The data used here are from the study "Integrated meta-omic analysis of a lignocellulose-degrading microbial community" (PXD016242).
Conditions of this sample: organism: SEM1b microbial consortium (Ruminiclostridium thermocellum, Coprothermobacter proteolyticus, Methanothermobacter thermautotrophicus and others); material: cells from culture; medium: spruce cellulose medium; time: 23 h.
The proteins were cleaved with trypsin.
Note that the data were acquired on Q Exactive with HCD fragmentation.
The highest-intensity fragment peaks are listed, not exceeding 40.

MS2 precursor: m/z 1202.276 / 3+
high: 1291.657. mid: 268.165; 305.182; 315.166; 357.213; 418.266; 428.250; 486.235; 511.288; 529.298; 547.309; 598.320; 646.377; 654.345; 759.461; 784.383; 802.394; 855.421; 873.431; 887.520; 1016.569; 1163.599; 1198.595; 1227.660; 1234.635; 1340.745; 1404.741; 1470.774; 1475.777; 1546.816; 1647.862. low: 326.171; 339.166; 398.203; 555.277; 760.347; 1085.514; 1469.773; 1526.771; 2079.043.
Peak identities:
305.182,y3
418.266,y4
547.309,y5
646.377,y6
759.461,y7
887.520,y9
1016.569,y10
1163.599,y11
1234.635,y12
1291.657,y13
1404.741,y14
1475.777,y15
1546.816,y16
1647.862,y17
2079.043,y21
357.213,b4
428.250,b5
529.298,b6
802.394,b9
873.431,b10
1085.514,b12
1198.595,b13
1526.771,b16
1227.660,y13-CH4SO
1340.745,y14-CH4SO
268.165,b3-H2O
511.288,b6-H2O
598.320,b7-H2O
784.383,b9-H2O
855.421,b10-H2O
315.166,int. TAAA
326.171,int. PDI
555.277,int. PDITQ
654.345,int. PDITQV
Possible identities:
1. ITAAATSGEAPDITQVGSTWTAAIGAM[Oxidation]EGALVELTGK [0.99]
PTMs: oxidation on M27
Monoisotopic mass: 3603.7978 Da
Backbone bonds with an ion: 22 of 36
From protein: Extracellular solute-binding protein family 1 (Cthe_1020, A3DE73)
Location: 97-133
Protein's organism: Acetivibrio thermocellus
Observed mass: 3603.806 Da
Stretches of unproven order: I1-A4, S7-E9, P11-D12, T14-V16, G17-W20, G29-A30, T35-K37